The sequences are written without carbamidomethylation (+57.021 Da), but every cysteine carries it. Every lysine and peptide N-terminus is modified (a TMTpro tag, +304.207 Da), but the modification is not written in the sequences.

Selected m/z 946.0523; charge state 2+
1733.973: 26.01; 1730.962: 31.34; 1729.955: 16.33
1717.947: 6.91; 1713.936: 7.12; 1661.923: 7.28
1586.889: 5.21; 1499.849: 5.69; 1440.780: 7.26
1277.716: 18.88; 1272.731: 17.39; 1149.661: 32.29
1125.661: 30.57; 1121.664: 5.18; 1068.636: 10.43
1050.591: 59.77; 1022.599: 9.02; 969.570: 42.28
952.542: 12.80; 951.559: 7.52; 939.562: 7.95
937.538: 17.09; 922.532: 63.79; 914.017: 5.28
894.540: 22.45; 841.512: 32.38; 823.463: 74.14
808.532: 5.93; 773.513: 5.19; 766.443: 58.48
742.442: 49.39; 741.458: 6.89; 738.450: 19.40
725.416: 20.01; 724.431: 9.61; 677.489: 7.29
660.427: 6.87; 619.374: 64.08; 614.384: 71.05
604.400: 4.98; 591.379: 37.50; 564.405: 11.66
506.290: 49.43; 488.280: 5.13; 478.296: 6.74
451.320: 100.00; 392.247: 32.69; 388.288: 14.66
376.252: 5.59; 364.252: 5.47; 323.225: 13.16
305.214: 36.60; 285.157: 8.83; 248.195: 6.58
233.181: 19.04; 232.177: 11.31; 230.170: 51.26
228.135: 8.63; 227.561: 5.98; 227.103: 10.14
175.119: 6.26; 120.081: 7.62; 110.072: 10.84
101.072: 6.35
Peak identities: {"451.320": "y1", "823.463": "b5", "614.384": "y2", "619.374": "b3", "922.532": "b6", "1050.591": "b7", "766.443": "b4", "506.290": "b2", "742.442": "y3", "969.570": "y5", "591.379": "a3", "305.214": "cleaved tag", "392.247": "b1", "841.512": "y4", "1149.661": "b8", "1125.661": "y7", "894.540": "a6", "725.416": "y3-NH3", "738.450": "a4", "1277.716": "b9", "1272.731": "y8", "937.538": "p-NH3++", "952.542": "y5-NH3", "1068.636": "y6", "724.431": "y3-H2O", "1022.599": "a7", "285.157": "int(GVQ)", "228.135": "int(NL)", "120.081": "F immonium", "1440.780": "b10", "478.296": "a2", "101.072": "Q immonium", "1499.849": "y10", "364.252": "a1", "1121.664": "a8", "488.280": "b2-H2O"}
Top hit: SNLFGVQVQYK - firm, 99%
Calculated mass: 1890.0860 Da | Precursor mass error: +2.1 ppm | Intensity explained: 77% | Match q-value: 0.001 | Source protein: Origin recognition complex subunit 4 (ORC4, O43929) | Location: 35-45 | Neutral mass: 1890.090 Da | Peptide ends: one end was not made by the enzyme | Stretches of unproven order: none

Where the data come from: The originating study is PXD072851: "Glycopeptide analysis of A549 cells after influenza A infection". Recorded for this sample: organism: Homo sapiens; influenza A virus; strain: A549; material: cells; fraction: F13. Proteins were cut into peptides with trypsin. Spectra were acquired by HCD fragmentation.